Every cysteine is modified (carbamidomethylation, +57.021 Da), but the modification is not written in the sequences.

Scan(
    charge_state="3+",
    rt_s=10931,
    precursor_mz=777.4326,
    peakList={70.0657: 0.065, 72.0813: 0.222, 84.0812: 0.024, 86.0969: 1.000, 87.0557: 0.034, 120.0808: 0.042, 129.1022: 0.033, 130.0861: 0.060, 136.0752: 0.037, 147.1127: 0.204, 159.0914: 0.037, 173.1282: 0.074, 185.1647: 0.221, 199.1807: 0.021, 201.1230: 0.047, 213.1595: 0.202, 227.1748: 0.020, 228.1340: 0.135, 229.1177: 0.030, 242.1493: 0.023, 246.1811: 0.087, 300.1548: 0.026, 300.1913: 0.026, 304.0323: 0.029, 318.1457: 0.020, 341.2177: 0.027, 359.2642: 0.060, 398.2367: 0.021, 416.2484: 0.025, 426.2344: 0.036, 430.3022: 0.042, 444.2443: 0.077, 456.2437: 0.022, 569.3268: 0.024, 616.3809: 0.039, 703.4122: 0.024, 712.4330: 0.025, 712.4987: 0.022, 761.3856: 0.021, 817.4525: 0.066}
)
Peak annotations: y1 = 147.1127; y2 = 246.1811; y3 = 359.2642; y4 = 430.3022; y5 = 616.3809; y6 = 703.4122; y7 = 817.4525; b2 = 213.1595; b3 = 300.1913; b5 = 444.2443; b8 = 761.3856; y1-H2O = 129.1022; y1-NH3 = 130.0861; b5-H2O = 426.2344; a2 = 185.1647; a5 = 416.2484; int. LS-CO = 173.1282; int. LL-CO = 199.1807; int. LS = 201.1230; int. LL = 227.1748; int. IN = 228.1340; int. LD = 229.1177; int. LDA = 300.1548; int. PGY = 318.1457; int. INL = 341.2177; int. NLLD = 456.2437; immonium P = 70.0657; immonium V = 72.0813; immonium K-NH3 = 84.0812; immonium L/I = 86.0969; immonium N = 87.0557; immonium Y = 136.0752; immonium W = 159.0914
Best candidate: VLSGSPGYINLLDALNSWALVK
Certainty: confident, 99%
Molecular formula: C108H172N26O31 | Error: +3.3 ppm | Matched intensity: 94% | Cleavages seen: 11 of 21 | Protein match: Bifunctional purine biosynthesis protein ADE16 (ADE16, J9VJP1) | Location: 242-263

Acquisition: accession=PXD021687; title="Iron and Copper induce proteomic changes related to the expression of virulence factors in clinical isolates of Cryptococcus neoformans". The material is from Cryptococcus neoformans VNI. Experimental condition: strain: clinical isolate 2807 (VNI); material: cytoplasmic protein extract of yeast cells; medium: minimal medium. Proteolytic enzyme: trypsin. Which instrument? Q Exactive HF.